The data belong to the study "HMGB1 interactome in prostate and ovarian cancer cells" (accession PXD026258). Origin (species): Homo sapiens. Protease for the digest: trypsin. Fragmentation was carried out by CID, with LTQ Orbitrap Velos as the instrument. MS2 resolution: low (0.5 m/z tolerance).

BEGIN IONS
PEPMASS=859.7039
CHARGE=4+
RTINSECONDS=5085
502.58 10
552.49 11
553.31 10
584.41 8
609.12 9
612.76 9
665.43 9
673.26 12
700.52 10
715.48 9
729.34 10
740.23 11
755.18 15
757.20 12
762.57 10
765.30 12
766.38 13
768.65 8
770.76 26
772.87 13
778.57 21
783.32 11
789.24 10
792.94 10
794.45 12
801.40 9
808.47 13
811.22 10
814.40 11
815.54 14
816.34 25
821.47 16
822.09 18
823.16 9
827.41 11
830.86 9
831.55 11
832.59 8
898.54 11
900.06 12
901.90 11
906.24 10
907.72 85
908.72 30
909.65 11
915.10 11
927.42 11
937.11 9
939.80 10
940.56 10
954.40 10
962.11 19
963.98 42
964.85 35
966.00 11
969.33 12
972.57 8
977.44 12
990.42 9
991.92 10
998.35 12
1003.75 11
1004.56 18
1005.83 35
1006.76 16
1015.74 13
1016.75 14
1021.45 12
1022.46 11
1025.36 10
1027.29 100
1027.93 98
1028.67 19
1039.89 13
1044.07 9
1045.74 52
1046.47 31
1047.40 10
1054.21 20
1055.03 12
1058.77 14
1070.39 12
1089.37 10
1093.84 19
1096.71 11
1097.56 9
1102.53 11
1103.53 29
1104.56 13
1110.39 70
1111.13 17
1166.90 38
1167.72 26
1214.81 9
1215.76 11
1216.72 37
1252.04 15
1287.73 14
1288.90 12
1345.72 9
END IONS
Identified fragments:
907.72,y17^2
963.98,y18^2
1045.74,y19^2
1110.39,y20^2
1166.90,y21^2
1027.29,y28^3
715.48,b8
1004.56,b11
1103.53,b12
1216.72,b13
1345.72,b14
552.49,b7 or b12^2
962.11,b19^2 or y26^3
1104.56,b12+i
Putative peptide: VGAGAPVYM(ox)AAVLEYLTAEILELAGNAARDNKK isolated at M+1
Assignment confidence: 85%
Alternative assignments: another sequence or form [15%]
Monoisotopic mass: 3433.7915 Da
Backbone bonds with an ion: 8 of 32
Residues the ladder does not order: V1-A5, P6-Y8, M9-A11, T17-K33